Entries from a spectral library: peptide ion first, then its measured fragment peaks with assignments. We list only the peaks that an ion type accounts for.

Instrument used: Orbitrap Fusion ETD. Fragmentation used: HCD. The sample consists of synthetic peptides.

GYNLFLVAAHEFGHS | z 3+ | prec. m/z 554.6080
110.071: 36 <Imm-H>
120.081: 82 <Imm-F>
136.076: 57 <Imm-Y>
171.113: 7 <internal-VA>
185.165: 12 <internal-LV-CO>
193.097: 100 <a2>
200.139: 12 <internal-NL-CO>
213.158: 10 <internal-LV>
221.092: 30 <b2>
228.134: 10 <internal-NL>
233.165: 31 <internal-LF-CO>
243.111: 6 <y2>
261.158: 39 <internal-LF>
335.136: 33 <b3>
375.204: 20 <internal-NLF>
428.187: 17 <y8²⁺>
447.200: 8 <y4>
477.723: 29 <y9²⁺>
534.265: 43 <y10²⁺>
534.758: 7 <y10²⁺ 13C>
607.796: 40 <y11²⁺>
664.348: 10 <y12²⁺>
713.295: 9 <y6>
721.368: 10 <y13²⁺>
784.335: 12 <y7>
855.370: 52 <y8>
954.441: 33 <y9>
1067.523: 10 <y10>
Match probability: 0.99

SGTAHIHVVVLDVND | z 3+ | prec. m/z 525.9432
110.071: 5 <Imm-H>
134.045: 11 <y1>
171.149: 1 <internal-VV-CO>
187.107: 4 <internal-DV-CO>
199.143: 3 <internal-VV>
201.123: 3 <internal-LD-CO>
213.159: 1 <internal-VL>
215.103: 1 <internal-DV>
229.117: 4 <internal-LD>
231.061: 9 <y2-NH3>
248.088: 9 <y2>
299.136: 1 <b4-H2O>
328.187: 8 <internal-VLD>
330.129: 3 <y3-NH3>
352.678: 6 <b7²⁺>
388.213: 6 <internal-HIH>
402.211: 25 <b8²⁺>
427.254: 5 <internal-VVLD>
442.741: 1 <b9-H2O²⁺>
451.745: 52 <b9²⁺>
487.283: 7 <internal-HIHV>
492.275: 2 <b10-H2O²⁺>
501.279: 50 <b10²⁺>
557.822: 9 <b11²⁺>
567.285: 4 <b6>
606.332: 4 <b12-H2O²⁺>
615.335: 100 <b12²⁺>
704.345: 10 <b7>
803.415: 14 <b8>
902.481: 16 <b9>
1001.549: 9 <b10>
1229.669: 7 <b12>
Match probability: 0.99